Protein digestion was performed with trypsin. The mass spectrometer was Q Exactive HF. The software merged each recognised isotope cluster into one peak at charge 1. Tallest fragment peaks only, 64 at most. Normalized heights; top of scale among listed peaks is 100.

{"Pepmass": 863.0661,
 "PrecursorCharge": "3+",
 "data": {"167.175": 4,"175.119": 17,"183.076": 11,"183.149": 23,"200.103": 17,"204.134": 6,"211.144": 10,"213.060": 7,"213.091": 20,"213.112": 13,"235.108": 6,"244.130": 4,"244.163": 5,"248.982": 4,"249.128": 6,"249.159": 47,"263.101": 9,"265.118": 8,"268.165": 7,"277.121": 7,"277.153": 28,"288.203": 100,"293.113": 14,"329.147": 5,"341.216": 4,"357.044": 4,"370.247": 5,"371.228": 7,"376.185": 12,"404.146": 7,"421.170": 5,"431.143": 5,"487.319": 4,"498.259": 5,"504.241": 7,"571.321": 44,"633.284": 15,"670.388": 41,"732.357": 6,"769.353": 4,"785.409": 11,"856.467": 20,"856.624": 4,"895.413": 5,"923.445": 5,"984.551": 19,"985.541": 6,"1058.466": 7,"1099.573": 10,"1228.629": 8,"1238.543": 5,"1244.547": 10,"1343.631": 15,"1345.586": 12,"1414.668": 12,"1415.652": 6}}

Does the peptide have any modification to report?
No modifications to list.

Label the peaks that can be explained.
175.119 y1, 200.103 internal AQ, 235.108 internal YA, 244.130 internal DK, 249.159 a2, 265.118 internal EY-CO, 268.165 internal VPA, 277.153 b2, 288.203 y2, 293.113 internal EY, 329.147 internal AQE, 421.170 internal QEY, 431.143 internal ADED, 571.321 y5, 670.388 y6, 785.409 y7, 856.467 y8, 984.551 y9, 1099.573 y10, 1228.629 y11, 1244.547 b10, 1343.631 y12, 1414.668 y13

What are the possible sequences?
LYAQEYEFEADEDKADVPADIR (secure)

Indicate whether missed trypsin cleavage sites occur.
Yes; the enzyme missed 1, after K14.

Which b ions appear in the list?
b2 and b10.

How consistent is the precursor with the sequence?
Error in ppm: +0.1 (calculated m/z 863.0660).

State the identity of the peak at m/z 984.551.
m/z 984.551 represents y9, namely the last 9 residues (KADVPADIR), charge 1+.